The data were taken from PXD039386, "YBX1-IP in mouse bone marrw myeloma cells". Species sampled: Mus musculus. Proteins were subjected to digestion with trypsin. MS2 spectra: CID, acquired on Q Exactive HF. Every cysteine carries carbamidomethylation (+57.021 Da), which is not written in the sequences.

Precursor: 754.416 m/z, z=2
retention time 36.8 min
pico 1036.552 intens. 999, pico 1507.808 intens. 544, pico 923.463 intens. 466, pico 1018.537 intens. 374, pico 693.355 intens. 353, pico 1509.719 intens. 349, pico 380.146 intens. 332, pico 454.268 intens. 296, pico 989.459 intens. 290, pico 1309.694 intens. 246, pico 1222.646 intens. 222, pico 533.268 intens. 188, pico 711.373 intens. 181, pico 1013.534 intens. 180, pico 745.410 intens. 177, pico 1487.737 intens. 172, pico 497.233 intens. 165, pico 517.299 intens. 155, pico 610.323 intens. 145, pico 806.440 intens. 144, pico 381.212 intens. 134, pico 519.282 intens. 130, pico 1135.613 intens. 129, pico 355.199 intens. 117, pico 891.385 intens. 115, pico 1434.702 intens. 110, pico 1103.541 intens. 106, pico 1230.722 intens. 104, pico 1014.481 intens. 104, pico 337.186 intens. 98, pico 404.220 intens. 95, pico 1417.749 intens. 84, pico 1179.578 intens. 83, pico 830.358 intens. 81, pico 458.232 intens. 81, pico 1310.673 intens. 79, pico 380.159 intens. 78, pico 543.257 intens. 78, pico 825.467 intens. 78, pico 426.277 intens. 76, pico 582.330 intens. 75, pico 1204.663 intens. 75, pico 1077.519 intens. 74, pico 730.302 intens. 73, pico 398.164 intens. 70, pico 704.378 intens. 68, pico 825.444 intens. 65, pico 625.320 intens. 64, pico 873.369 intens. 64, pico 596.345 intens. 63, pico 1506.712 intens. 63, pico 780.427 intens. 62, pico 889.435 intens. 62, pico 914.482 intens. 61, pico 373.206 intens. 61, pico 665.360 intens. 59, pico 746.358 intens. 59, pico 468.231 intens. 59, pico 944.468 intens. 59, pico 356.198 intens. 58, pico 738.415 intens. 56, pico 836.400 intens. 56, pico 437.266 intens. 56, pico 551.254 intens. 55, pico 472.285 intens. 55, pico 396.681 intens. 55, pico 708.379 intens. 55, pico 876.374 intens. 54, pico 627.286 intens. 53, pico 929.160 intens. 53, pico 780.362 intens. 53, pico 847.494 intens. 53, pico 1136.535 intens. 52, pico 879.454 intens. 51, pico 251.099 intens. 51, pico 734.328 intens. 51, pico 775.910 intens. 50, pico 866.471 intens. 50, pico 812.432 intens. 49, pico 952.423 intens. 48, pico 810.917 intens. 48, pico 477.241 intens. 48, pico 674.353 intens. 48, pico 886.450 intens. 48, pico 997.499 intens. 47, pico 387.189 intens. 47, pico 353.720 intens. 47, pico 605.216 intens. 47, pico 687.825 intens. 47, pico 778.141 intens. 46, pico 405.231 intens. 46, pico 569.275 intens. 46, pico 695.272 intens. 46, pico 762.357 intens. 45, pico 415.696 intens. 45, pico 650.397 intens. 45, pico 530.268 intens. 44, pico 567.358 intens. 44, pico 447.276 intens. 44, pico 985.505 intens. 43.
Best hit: VVSSVLQ[Ammonia-loss]FGNISFK
Est. probability: 75%
Alternative assignments: something else, probability 25%
Matched peaks:
355.199 b4-H2O
373.206 b4
381.212 y3
454.268 b5-H2O
472.285 b5
567.358 b6-H2O
665.360 y6
745.410 precursor-H2O 2+
812.432 y7
825.444 b8-H2O
923.463 y8
997.499 b10-NH3
1018.537 y9-H2O
1036.552 y9
1135.613 y10
1222.646 y11
1309.694 y12
1507.808 precursor